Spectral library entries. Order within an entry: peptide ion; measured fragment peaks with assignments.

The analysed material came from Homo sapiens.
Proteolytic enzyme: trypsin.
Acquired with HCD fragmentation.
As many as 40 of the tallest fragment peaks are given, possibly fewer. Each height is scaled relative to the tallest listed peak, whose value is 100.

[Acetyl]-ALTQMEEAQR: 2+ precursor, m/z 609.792
119.082;8%
120.081;10%
152.107;4%
175.119;32% = y1
187.144;13% = int LT-CO
195.076;9%
197.128;17% = int LT-H2O
201.087;4% = int EA
215.139;10% = int LT
221.084;11%
227.139;46% = b2
230.113;31% = int TQ
239.095;12%
268.978;7%
282.180;10%
285.008;13%
286.150;4% = y2-NH3
299.062;15%
303.176;12% = y2
310.175;34% = b3-H2O
311.174;4%
325.187;9%
327.203;4%
328.186;24% = b3
355.069;53%
374.214;39% = y3
437.197;16% = y7-H2O 2+
438.234;12% = b4-H2O
503.256;44% = y4
587.277;3%
614.291;9% = y5-H2O
632.200;4%
632.299;66% = y5
763.340;100% = y6
873.380;13% = y7-H2O
874.367;26% = y7-NH3
891.400;23% = y7
904.476;4%
992.457;17%
1002.429;8%
Confidence in the match: confident

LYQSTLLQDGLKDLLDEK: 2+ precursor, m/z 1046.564
101.071;45% = Imm-Q
110.071;27%
120.081;65%
129.102;41% = y1-H2O
136.075;41% = Imm-Y
147.113;36% = y1
175.119;39%
242.149;50% = int LQ
249.159;32% = a2
251.113;30%
258.144;56% = y2-H2O
276.155;100% = y2
277.154;43% = b2
284.160;25%
292.128;22% = int YQ
334.139;25%
338.144;36%
371.192;29%
391.181;44% = y3
405.212;40% = b3
504.266;28% = y4
575.281;22% = b5-H2O
617.350;32% = y5
688.368;26% = b6-H2O
706.374;26% = b6
732.375;32% = y6
860.468;21% = y7
908.985;22% = b16 2+
932.503;22%
1030.575;55% = y9
1121.517;25%
1122.529;28%
1145.603;28% = y10
1256.641;21% = y11-NH3
1262.682;32%
1273.658;32% = y11
1386.742;48% = y12
1567.744;28%
1568.738;38%
1687.920;22% = y15
Confidence in the match: confident